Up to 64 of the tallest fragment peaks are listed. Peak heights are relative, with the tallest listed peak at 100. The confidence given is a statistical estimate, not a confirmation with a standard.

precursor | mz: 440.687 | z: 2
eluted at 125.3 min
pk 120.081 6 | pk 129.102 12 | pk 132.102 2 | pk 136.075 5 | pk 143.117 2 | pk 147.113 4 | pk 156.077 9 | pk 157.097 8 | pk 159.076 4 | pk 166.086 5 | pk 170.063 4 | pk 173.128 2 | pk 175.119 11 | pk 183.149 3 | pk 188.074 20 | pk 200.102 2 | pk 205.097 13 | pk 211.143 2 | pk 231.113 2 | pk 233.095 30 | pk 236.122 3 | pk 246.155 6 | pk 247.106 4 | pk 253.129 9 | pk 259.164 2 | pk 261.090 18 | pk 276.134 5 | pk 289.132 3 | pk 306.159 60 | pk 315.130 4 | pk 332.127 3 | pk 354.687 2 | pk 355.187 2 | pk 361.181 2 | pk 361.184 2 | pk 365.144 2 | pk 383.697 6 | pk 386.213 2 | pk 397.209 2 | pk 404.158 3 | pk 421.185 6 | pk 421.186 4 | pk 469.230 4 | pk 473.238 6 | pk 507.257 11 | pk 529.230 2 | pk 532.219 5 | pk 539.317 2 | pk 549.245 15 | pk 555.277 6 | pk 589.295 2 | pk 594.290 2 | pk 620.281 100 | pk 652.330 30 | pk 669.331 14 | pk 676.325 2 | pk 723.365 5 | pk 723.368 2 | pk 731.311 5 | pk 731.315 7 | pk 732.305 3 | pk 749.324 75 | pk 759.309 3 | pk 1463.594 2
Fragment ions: y1 at 175.119, y2 at 306.159, y3 at 421.186, y4 at 549.245, y5 at 620.281, y6 at 749.324, b2 at 261.090, b3 at 332.127, y2-NH3 at 289.132, y3-NH3 at 404.158, y4-NH3 at 532.219, y6-H2O at 731.315, a2 at 233.095, int. AQ at 200.102, int. AQD at 315.130
Rank 1: MEAQDMR
Match probability: 99%
Close rivals: none
Modified residues: none | Intensity explained: 57% | Cleavages seen: 6 of 6 | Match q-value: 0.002 | Measured neutral mass: 879.359 Da | Order taken from the database: none

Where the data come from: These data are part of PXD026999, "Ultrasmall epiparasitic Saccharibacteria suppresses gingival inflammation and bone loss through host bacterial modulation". The sample was obtained from Schaalia odontolytica. Recorded for this sample: material: cell wall; medium: brain heart infusion (BHI) broth; time: 24 h growth; extract: mutanolysin-released cell wall proteins. Protein digestion was performed with trypsin. Which instrument? Orbitrap Fusion.